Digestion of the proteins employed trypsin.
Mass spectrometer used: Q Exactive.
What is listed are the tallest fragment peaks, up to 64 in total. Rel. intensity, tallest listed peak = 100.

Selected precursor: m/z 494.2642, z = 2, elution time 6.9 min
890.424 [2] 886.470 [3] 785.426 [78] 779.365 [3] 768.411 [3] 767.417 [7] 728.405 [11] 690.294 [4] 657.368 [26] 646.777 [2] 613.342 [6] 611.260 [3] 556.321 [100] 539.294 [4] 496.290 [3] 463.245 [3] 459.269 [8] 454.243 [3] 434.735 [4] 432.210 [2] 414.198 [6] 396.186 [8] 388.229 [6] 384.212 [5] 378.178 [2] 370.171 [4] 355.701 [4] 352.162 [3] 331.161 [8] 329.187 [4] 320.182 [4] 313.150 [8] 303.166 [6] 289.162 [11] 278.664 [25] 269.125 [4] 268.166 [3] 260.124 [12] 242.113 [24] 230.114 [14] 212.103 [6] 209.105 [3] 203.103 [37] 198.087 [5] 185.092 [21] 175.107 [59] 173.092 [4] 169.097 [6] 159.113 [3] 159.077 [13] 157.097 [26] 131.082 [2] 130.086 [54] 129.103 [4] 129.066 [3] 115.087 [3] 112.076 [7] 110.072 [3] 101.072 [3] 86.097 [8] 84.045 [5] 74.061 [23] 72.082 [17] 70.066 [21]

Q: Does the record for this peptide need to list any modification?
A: No modifications to list.

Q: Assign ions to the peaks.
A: y3+ +GGR (289.162); y4+ +V (388.229); y5+ +A (459.269); y6+ +P (556.321); y6++ (278.664); y7+ +T (657.368); y7++ (329.187); y8+ +A (728.405); y9+ +G (785.426); y10+ +T (886.470); b2+ +TT (203.103); b3+ +G (260.124); b4+ +A (331.161); b5+ +T (432.210); y6-NH3+ (539.294); y7-H2O++ (320.182); y8-H2O++ (355.701); y9-H2O+ (767.417); y9-H2O++ (384.212); y10-H2O++ (434.735); b2-H2O+ (185.092); b3-H2O+ (242.113); b4-H2O+ (313.150); b5-H2O+ (414.198); a1+ (74.061); a2+ (175.107); a4+ (303.166); int GA-CO (101.072); int GA (129.066); int VG-CO (129.103); int TG-CO (131.082); int VG (157.097); int TG (159.077); int PA (169.097); int AT (173.092); int TGA-H2O (212.103); int TGA (230.114); int PAV (268.166); imm(P) (70.066); imm(V) (72.082)

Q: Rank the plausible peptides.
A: {"TTGATPAVGGR": "99%"}

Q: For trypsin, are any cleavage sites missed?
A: Missed cleavages: none.